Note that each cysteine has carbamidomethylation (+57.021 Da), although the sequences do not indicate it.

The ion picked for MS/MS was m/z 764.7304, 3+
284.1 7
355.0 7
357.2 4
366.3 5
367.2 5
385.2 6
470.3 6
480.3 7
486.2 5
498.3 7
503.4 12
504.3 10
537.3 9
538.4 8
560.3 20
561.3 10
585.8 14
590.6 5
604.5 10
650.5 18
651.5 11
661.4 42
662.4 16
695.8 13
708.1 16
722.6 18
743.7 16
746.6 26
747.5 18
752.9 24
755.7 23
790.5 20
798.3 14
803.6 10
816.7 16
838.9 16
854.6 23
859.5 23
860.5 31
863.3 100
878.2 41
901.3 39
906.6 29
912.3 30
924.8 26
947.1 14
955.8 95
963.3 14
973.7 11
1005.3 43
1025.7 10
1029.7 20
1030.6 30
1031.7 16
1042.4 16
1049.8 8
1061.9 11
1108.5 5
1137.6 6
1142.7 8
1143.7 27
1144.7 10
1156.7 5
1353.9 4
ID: GLLVSDIKEGTEM[Oxidation]IEPFIER [firm]
Modifications: oxidation on M13 | Monoisotopic mass: 2291.1719 Da | Share of listed intensity explained: 29% | Observed mass: 2291.169 Da
Interpreted peaks:
284.1 7 b(3)+
355.0 7 none
357.2 4 none
366.3 5 none
367.2 5 none
385.2 6 none
470.3 6 b(5)+
480.3 7 none
486.2 5 none
498.3 7 none
503.4 12 none
504.3 10 none
537.3 9 none
538.4 8 none
560.3 20 none
561.3 10 none
585.8 14 none
590.6 5 y(9)++
604.5 10 none
650.5 18 none
651.5 11 none
661.4 42 y(5)+
662.4 16 y(5)+ isotope
695.8 13 b(13)++
708.1 16 none
722.6 18 none
743.7 16 none
746.6 26 none
747.5 18 none
752.9 24 none
755.7 23 none
790.5 20 y(6)+
798.3 14 y(13)++
803.6 10 none
816.7 16 b(15)++
838.9 16 none
854.6 23 y(14)++
859.5 23 none
860.5 31 none
863.3 100 none
878.2 41 none
901.3 39 none
906.6 29 none
912.3 30 y(15)++
924.8 26 none
947.1 14 none
955.8 95 y(16)++ or b(9)+
963.3 14 none
973.7 11 none
1005.3 43 y(17)++
1025.7 10 none
1029.7 20 none
1030.6 30 none
1031.7 16 none
1042.4 16 none
1049.8 8 none
1061.9 11 y(18)++
1108.5 5 none
1137.6 6 none
1142.7 8 none
1143.7 27 none
1144.7 10 none
1156.7 5 none
1353.9 4 none

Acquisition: The sample was prepared from Staphylococcus aureus subsp. aureus str. Newman. The proteins were cleaved with trypsin. Fragment m/z values are accurate only to about 0.5.